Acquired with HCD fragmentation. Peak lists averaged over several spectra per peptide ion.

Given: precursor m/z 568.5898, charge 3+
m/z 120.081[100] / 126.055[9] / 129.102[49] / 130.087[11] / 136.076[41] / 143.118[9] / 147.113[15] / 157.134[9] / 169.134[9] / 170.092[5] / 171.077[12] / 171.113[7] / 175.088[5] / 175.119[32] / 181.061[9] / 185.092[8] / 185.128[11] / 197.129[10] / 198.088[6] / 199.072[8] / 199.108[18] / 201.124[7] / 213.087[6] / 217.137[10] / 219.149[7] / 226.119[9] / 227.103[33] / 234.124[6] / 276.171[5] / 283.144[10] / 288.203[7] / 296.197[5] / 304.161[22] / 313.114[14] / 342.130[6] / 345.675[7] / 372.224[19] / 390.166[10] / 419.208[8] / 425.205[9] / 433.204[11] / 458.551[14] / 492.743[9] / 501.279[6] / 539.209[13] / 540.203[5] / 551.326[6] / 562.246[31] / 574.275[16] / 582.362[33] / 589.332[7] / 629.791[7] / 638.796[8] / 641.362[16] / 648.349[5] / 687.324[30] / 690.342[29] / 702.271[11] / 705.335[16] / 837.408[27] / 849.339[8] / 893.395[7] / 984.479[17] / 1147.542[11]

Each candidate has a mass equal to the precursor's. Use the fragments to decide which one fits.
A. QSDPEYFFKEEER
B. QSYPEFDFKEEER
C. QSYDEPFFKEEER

Final answer: A, QSDPEYFFKEEER. Match counts for b and y ions: 14 for A, 8 for B and 10 for C.

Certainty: very high, 99%
Peak assignments: F immonium (120.081), Y immonium (136.076), internal-PE (227.103), y1 (175.119), y4 (562.246), y10^2 (687.324), y5 (690.342), y6 (837.408), y2 (304.161), internal-PE-CO (199.108), y7 (984.479), y8^2 (574.275), b3-H2O (313.114), y10^3 (458.551), b5-H2O (539.209), y3 (433.204), y8 (1147.542), b6-H2O (702.271), internal-PEY (390.166), y7^2 (492.743), y9^2 (638.796), b2-NH3 (199.072), internal-DP-CO (185.092), y6^2 (419.208), b7-H2O (849.339), y9-H2O^2 (629.791), y5^2 (345.675), internal-DP (213.087), b2-H2O (198.088), internal-DPE (342.130), b5-H2O iso1 (540.203), internal-FK (276.171)